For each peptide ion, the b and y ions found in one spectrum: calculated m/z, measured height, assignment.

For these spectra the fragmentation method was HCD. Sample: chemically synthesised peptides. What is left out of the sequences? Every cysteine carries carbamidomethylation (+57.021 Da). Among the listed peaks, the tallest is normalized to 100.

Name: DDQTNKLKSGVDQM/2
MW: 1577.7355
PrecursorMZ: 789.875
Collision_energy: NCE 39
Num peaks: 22
150.058 27 y1
231.061 100 b2
278.117 21 y2
359.120 47 b3
393.144 10 y3
460.167 36 b4
472.246 6 b8^2+
515.762 4 b9^2+
544.273 6 b10^2+
574.210 7 b5
593.807 5 b11^2+
636.266 6 y6
651.320 7 b12^2+
702.305 6 b6
764.361 28 y7
815.389 45 b7
877.445 14 y8
1005.540 9 y9
1087.538 5 b10
1119.583 7 y10
1186.606 6 b11
1220.630 4 y11

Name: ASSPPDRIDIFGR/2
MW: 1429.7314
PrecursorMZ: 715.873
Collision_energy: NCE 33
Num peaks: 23
159.076 4 b2
175.119 29 y1
232.140 6 y2
246.108 2 b3
343.161 1 b4
379.209 8 y3
438.756 85 y7^2+
492.293 100 y4
526.772 1 b10^2+
544.796 3 y9^2+
593.322 40 y10^2+
607.320 7 y5
636.838 11 y11^2+
680.354 3 y12^2+
711.342 6 b7
720.404 10 y6
824.426 2 b8
876.505 2 y7
939.453 74 b9
1052.537 9 b10
1185.637 1 y10
1199.605 5 b11
1256.627 13 b12

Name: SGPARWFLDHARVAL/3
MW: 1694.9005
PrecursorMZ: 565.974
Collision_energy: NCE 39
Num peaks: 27
132.102 36 y1
145.061 22 b2
203.139 7 y2
242.114 6 b3
313.151 3 b4
333.706 48 y6^2+
391.219 10 y7^2+
401.703 2 b7^2+
458.245 2 b8^2+
458.309 17 y4
469.252 27 b5
529.346 91 y5
584.288 8 b10^2+
655.331 18 b6
666.405 100 y6
692.386 4 y11^2+
697.857 7 b12^2+
727.904 11 y12^2+
776.431 25 y13^2+
781.432 54 y7
802.399 28 b7
804.942 12 y14^2+
894.516 15 y8
915.484 5 b8
1030.510 37 b9
1041.584 4 y9
1227.663 5 y10

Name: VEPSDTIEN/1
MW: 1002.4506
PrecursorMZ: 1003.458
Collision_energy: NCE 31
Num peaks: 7
229.118 12 b2
262.103 23 y2
326.171 14 b3
629.278 23 b6
742.362 21 b7
775.347 100 y7
871.404 12 b8

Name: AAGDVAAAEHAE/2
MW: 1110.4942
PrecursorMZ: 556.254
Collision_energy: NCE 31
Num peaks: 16
143.081 44 b2
148.060 9 y1
200.103 11 b3
219.098 4 y2
315.130 53 b4
356.156 32 y3
399.193 2 y8^2+
414.198 19 b5
485.199 10 y4
556.236 29 y5
627.273 52 y6
698.310 100 y7
797.379 25 y8
912.406 8 y9
969.427 38 y10
1040.464 4 y11

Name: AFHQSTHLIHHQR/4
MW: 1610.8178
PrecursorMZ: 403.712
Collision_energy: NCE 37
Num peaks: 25
175.119 41 y1
219.113 4 b2
220.622 55 y3^2+
289.151 50 y4^2+
303.178 66 y2
314.179 8 y7^3+
345.693 9 y5^2+
356.172 13 b3
402.235 9 y6^2+
405.188 11 b7^2+
440.236 100 y3
465.245 3 y11^3+
470.765 13 y7^2+
484.230 4 b4
521.289 4 y8^2+
564.805 4 y9^2+
571.262 2 b5
577.295 85 y4
628.834 2 y10^2+
672.310 1 b6
690.379 51 y5
803.464 27 y6
809.369 3 b7
922.453 1 b8
940.522 5 y7

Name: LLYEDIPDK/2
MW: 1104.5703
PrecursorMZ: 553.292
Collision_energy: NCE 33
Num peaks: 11
147.113 6 y1
227.175 18 b2
262.140 8 y2
359.193 100 y3
440.208 2 y7^2+
472.277 16 y4
587.304 12 y5
634.308 2 b5
716.346 17 y6
879.409 52 y7
992.494 10 y8

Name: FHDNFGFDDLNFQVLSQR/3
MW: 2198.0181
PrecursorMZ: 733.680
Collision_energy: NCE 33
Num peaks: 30
175.119 17 y1
285.135 22 b2
303.178 11 y2
359.651 2 b6^2+
390.210 64 y3
400.162 9 b3
433.185 2 b7^2+
439.248 2 y7^2+
490.698 3 b8^2+
503.294 100 y4
514.204 14 b4
548.212 9 b9^2+
602.362 99 y5
604.754 1 b10^2+
661.273 23 b5
661.775 5 b11^2+
718.294 28 b6
730.421 66 y6
735.310 8 b12^2+
865.363 15 b7
877.489 44 y7
980.390 9 b8
991.532 35 y8
1095.417 45 b9
1104.616 2 y9
1208.501 12 b10
1219.643 1 y10
1322.544 14 b11
1334.670 1 y11
1469.612 3 b12

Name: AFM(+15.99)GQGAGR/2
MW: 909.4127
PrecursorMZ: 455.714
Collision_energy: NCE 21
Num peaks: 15
175.119 2 y1
219.113 35 b2
232.140 10 y2
303.178 5 y3
346.661 84 y7^2+
360.199 31 y4
366.148 21 b3
420.195 42 y8^2+
423.170 4 b4
488.258 9 y5
545.279 100 y6
551.228 8 b5
608.250 2 b6
679.287 2 b7
692.314 86 y7

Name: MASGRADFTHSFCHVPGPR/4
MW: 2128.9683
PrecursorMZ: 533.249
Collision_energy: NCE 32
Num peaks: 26
175.119 8 y1
203.085 3 b2
213.627 15 y4^2+
272.172 4 y2
329.193 5 y3
426.246 100 y4
525.314 6 y5
528.756 7 y9^2+
535.894 3 b14^3+
537.743 3 b10^2+
581.259 4 b11^2+
597.285 4 y10^2+
643.304 19 y17^3+
647.809 4 y11^2+
654.793 3 b12^2+
662.373 6 y6
666.983 35 y18^3+
689.304 15 b7
734.808 24 b13^2+
778.857 3 y13^2+
803.338 18 b14^2+
822.404 8 y7
892.426 3 y15^2+
937.420 4 b9
969.472 3 y8
1056.504 4 y9

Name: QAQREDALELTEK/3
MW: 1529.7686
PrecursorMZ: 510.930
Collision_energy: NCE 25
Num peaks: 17
147.113 14 y1
200.103 6 b2
245.647 3 y4^2+
276.155 10 y2
366.711 15 y6^2+
377.203 24 y3
400.188 7 b7^2+
490.287 40 y4
521.252 2 b9^2+
602.314 21 y10^2+
619.330 100 y5
666.344 42 y11^2+
701.862 29 y12^2+
732.414 37 y6
799.369 8 b7
803.451 19 y7
918.478 6 y8

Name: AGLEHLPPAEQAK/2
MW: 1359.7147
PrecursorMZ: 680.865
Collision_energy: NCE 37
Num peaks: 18
129.066 2 b2
147.113 9 y1
218.150 9 y2
242.150 5 b3
346.208 6 y3
359.698 2 b7^2+
371.193 2 b4
475.251 5 y4
508.251 35 b5
546.288 3 y5
621.336 28 b6
643.341 18 y6
718.388 3 b7
740.394 100 y7
853.478 9 y8
886.478 3 b9
990.537 2 y9
1015.521 3 b10

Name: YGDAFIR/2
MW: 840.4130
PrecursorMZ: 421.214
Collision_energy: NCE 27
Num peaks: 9
175.119 9 y1
221.092 18 b2
288.203 7 y2
336.119 12 b3
407.156 2 b4
435.271 17 y3
506.309 29 y4
621.336 44 y5
678.357 100 y6